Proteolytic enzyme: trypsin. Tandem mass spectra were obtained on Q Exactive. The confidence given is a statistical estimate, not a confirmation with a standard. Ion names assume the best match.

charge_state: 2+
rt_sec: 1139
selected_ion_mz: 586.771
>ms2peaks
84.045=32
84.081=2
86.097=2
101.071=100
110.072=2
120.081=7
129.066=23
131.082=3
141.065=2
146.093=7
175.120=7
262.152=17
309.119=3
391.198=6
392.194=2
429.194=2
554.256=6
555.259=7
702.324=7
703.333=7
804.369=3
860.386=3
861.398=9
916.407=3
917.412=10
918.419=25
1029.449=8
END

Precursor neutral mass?
The neutral mass is 1171.527 Da, from (m/z − 1.00728) × 2.

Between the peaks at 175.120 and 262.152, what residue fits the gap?
Measured gap 87.032 versus residue mass 87.032: a match to serine (S).

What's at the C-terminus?
Arginine (R).

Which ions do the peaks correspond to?
175.120,y1 +R
262.152,y2 +S
391.198,y3 +E
554.256,y4 +Y
916.407,y8
129.066,b2 +GA
101.071,a2
84.045,immonium E-H2O
120.081,immonium F

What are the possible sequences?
{"GAQGGTFYESR": 0.99}